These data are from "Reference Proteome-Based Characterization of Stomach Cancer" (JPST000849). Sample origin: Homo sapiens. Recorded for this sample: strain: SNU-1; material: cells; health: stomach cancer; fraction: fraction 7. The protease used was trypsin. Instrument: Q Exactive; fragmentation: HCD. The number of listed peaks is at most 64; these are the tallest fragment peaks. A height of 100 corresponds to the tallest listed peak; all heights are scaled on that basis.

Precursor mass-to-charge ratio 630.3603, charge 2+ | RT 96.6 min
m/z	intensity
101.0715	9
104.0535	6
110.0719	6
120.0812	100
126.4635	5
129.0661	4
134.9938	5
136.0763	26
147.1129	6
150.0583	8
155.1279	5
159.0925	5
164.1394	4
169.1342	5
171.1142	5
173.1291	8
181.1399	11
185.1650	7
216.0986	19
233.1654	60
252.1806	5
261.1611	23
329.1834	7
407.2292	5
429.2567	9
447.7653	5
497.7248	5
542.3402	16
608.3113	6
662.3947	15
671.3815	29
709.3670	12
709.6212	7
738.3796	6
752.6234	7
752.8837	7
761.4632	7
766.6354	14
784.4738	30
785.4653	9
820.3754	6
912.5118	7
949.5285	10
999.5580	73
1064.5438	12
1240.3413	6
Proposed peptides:
1. FLSQLEITFR[Label:13C(6)] - confident
Monoisotopic mass: 1258.7017 Da
Error: +3.4 ppm
Backbone bonds with an ion: 6 of 9
From protein: ATP-binding cassette sub-family E member 1 (ABCE1, P61221)
Protein positions: 558-567
Species: Homo sapiens
Observed mass: 1258.706 Da
Annotated peaks:
101.0715	9	immonium Q
104.0535	6	unknown
110.0719	6	unknown
120.0812	100	immonium F
126.4635	5	unknown
129.0661	4	unknown
134.9938	5	unknown
136.0763	26	unknown
147.1129	6	unknown
150.0583	8	unknown
155.1279	5	unknown
159.0925	5	unknown
164.1394	4	unknown
169.1342	5	unknown
171.1142	5	unknown
173.1291	8	unknown
181.1399	11	y1
185.1650	7	unknown
216.0986	19	int. SQ
233.1654	60	a2
252.1806	5	unknown
261.1611	23	b2
329.1834	7	int. LSQ
407.2292	5	unknown
429.2567	9	y3
447.7653	5	y7-H2O²⁺
497.7248	5	unknown
542.3402	16	y4
608.3113	6	unknown
662.3947	15	unknown
671.3815	29	y5
709.3670	12	unknown
709.6212	7	unknown
738.3796	6	unknown
752.6234	7	unknown
752.8837	7	unknown
761.4632	7	unknown
766.6354	14	unknown
784.4738	30	y6
785.4653	9	unknown
820.3754	6	unknown
912.5118	7	unknown
949.5285	10	unknown
999.5580	73	y8
1064.5438	12	unknown
1240.3413	6	unknown